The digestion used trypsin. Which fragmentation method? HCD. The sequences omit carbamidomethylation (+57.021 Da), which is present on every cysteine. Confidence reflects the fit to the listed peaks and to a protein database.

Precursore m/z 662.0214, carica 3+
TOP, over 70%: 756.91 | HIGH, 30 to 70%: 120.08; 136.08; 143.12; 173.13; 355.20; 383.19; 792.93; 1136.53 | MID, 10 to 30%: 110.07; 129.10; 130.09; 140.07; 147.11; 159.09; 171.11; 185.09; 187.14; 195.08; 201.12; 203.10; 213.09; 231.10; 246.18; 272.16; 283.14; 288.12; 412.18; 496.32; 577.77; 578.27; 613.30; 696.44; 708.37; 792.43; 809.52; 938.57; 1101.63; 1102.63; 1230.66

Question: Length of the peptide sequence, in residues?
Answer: 18 amino acid residues.

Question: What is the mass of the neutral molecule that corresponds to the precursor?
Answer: In daltons, 1983.042, from (m/z − 1.00728) × 3.

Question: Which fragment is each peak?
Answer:
756.91  y13^2
173.13  internal IS-CO
143.12  internal GL-CO
136.08  imm(Y)
792.93  y14^2 13C
383.19  b4-H2O
283.14  internal PGQ
110.07  imm(H)
147.11  y1
201.12  internal IS
171.11  internal GL
412.18  internal PGQE
792.43  y14^2
938.57  y8
129.10  y1-H2O
696.44  y6
809.52  y7
213.09  b2-H2O
1102.63  y9 13C
246.18  y2
203.10  a2
1101.63  y9
130.09  y1-NH3
231.10  b2
272.16  internal TGL
496.32  y4
708.37  y12^2
288.12  b3
1230.66  y10

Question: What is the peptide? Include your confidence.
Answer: Q[+0.9840]TGLAPGQEYEISLHIVK, near certain

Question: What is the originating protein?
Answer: Tenascin (TNC, P24821), residues 770 to 787.

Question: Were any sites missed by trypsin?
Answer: The peptide contains none.